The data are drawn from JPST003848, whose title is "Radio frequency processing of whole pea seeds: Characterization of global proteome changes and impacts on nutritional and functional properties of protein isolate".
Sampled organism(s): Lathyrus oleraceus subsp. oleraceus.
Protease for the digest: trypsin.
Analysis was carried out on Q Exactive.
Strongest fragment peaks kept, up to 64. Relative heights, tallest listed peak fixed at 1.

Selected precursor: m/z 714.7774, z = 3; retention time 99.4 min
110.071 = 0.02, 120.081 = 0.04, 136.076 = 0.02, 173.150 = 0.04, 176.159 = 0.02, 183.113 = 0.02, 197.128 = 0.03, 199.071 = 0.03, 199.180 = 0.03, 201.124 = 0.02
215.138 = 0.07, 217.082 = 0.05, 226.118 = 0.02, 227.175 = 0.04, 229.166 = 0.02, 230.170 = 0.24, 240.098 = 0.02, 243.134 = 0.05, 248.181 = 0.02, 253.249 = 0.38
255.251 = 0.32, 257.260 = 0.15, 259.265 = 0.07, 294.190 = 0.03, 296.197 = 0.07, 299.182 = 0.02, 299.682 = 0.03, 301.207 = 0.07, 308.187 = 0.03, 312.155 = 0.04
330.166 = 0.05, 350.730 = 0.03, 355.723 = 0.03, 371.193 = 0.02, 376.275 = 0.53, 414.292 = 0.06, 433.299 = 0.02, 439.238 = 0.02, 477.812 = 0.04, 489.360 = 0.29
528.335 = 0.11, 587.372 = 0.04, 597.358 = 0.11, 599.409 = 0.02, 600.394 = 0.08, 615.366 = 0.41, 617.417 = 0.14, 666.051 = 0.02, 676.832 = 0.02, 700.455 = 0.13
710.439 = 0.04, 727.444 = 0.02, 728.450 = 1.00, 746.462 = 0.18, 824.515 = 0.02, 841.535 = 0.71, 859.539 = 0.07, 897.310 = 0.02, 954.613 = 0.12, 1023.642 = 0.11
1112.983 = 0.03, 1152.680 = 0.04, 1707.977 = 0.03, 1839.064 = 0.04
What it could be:
#1 [TMT6plex]-AINSLLLSELLEQLK[TMT6plex], 99%
Modified residues: a TMT 6/10/11-plex tag on the N-terminus and a TMT 6/10/11-plex tag on K15
Share of listed intensity explained: 75%
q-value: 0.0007
Annotation:
- int. SL-H2O, 183.113
- int. SE-H2O, 199.071
- int. LL-CO, 199.180
- int. SL, 201.124
- int. EL-CO, 215.138
- int. SE, 217.082
- int. LL, 227.175
- tag ion, 230.170
- int. EL, 243.134
- b(1), 301.207
- int. LSE-H2O, 312.155
- int. LSE, 330.166
- int. LEQ, 371.193
- y(1), 376.275
- b(2), 414.292
- y(6)-H2O^2, 477.812
- y(2), 489.360
- b(3), 528.335
- a(4), 587.372
- b(4)-H2O, 597.358
- y(3)-H2O, 599.409
- y(3)-NH3, 600.394
- b(4), 615.366
- y(3), 617.417
- a(5), 700.455
- b(5)-H2O, 710.439
- b(5), 728.450
- y(4), 746.462
- b(6)-NH3, 824.515
- b(6), 841.535
- y(5), 859.539
- b(7), 954.613
- b(8)-H2O, 1023.642
- b(9)-H2O, 1152.680